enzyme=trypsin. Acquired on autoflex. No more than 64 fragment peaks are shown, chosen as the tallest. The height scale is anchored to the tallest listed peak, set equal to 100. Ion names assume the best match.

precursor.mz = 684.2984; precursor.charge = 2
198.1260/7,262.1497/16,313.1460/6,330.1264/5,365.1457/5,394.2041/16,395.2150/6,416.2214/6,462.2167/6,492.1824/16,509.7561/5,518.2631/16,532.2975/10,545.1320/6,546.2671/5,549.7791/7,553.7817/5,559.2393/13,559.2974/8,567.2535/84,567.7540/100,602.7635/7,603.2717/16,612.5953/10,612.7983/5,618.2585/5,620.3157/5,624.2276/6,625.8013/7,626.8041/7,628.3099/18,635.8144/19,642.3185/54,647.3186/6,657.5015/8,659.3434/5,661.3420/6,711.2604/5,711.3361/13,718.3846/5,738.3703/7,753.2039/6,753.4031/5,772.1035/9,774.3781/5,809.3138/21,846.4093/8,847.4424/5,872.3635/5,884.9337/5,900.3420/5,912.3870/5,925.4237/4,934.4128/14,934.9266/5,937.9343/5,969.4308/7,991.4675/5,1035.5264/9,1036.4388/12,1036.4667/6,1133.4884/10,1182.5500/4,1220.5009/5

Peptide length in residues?
Peptide length = 12 residues.

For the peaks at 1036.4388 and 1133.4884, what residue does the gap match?
A difference of 97.0496 is observed; it matches proline (P), residue mass 97.0528.

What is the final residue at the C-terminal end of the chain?
Arginine [R].

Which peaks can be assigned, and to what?
y2 +SR (262.1497), y6 (642.3185), y7 +S(ph) (809.3138), y9 +NL (1036.4388), y10 +P (1133.4884), y10^2 (567.2535), y11^2 +A (602.7635), y6-17^2 (313.1460), y7-98 (711.3361), y10-98 (1035.5264), y10-98^2 (518.2631), y11-98^2 (553.7817), b6-98 (628.3099), int PNLS(ph) (492.1824), y10^2 iso1 (567.7540)

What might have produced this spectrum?
  YAPNLS(ph)PPADSR: very high, 99%